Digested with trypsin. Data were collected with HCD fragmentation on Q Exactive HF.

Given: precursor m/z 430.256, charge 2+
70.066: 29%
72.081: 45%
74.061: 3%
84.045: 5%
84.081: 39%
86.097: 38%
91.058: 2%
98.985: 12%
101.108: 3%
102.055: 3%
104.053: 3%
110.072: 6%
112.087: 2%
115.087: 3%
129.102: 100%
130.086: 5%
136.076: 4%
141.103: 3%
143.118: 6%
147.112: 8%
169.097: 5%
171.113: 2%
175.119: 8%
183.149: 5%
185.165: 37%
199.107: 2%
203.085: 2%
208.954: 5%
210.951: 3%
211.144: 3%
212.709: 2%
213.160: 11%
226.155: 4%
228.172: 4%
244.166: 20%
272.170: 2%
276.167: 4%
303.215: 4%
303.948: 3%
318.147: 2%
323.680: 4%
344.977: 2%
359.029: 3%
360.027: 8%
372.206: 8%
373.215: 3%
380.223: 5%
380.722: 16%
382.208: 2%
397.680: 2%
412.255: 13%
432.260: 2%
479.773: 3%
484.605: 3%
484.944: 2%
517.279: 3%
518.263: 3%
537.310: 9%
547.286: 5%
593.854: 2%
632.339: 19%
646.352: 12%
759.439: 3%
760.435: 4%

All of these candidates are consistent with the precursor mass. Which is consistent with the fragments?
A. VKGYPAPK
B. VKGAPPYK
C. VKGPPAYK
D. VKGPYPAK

A. In terms of matched b and y ions, the counts are 7 for A, 5 for B, 5 for C and 5 for D.

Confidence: firm, 99%
Peaks accounted for: y1+ (147.112) | y2+ (244.166) | y4+ (412.255) | y6+ (632.339) | y7+ (760.435) | y7++ (380.722) | b2+ (228.172) | y1-H2O+ (129.102) | y1-NH3+ (130.086) | y2-H2O+ (226.155) | y7-NH3++ (372.206) | b2-NH3+ (211.144) | internal GYP (318.147) | immonium P (70.066) | immonium V (72.081) | immonium K-NH3 (84.081) | immonium K (101.108) | immonium Y (136.076)